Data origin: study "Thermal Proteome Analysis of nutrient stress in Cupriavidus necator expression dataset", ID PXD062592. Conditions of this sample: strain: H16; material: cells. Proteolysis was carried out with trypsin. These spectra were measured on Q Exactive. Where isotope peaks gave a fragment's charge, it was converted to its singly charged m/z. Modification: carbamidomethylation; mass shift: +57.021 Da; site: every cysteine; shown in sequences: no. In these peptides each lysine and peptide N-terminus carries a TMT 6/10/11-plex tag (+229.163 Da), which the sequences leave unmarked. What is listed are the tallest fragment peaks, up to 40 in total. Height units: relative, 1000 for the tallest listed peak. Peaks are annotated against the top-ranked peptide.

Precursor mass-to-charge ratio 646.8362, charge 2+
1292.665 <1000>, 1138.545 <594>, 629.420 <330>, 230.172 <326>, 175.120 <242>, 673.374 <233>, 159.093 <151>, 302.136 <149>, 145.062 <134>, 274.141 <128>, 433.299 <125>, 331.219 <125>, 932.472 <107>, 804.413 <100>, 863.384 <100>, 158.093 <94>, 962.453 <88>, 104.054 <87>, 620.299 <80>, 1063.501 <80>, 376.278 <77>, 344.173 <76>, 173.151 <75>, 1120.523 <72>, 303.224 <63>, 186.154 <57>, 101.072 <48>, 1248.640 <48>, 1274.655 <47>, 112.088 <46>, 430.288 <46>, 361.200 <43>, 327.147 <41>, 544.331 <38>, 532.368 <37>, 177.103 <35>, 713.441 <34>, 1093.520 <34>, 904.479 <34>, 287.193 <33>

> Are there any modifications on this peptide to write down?
Nope.

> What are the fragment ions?
* 175.12 = y(1) +R
* 361.20 = y(2) +W
* 620.30 = y(4) +MQ
* 863.38 = y(7) +GGE
* 962.45 = y(8) +V
* 331.22 = b(1) +T
* 430.29 = b(2) +V
* 544.33 = b(4) +GG
* 673.37 = b(5) +E
* 804.41 = b(6) +M
* 932.47 = b(7) +Q
* 158.09 = y(1)-NH3
* 344.17 = y(2)-NH3
* 302.14 = y(4)-NH3^2+
* 303.22 = a(1)
* 904.48 = a(7)
* 1292.67 = p
* 101.07 = Imm-Q
* 104.05 = Imm-M
* 112.09 = Imm-R-NH3
* 159.09 = Imm-W
* 230.17 = tag ion

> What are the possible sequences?
TVGGEMQWR, probability 0.99

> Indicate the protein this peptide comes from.
Hypoxanthine-guanine phosphoribosyltransferase (hprT, Q0K6Q4), residues 81 to 89.

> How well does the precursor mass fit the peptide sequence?
Since the calculated m/z is 646.8346, the error works out to +2.5 ppm.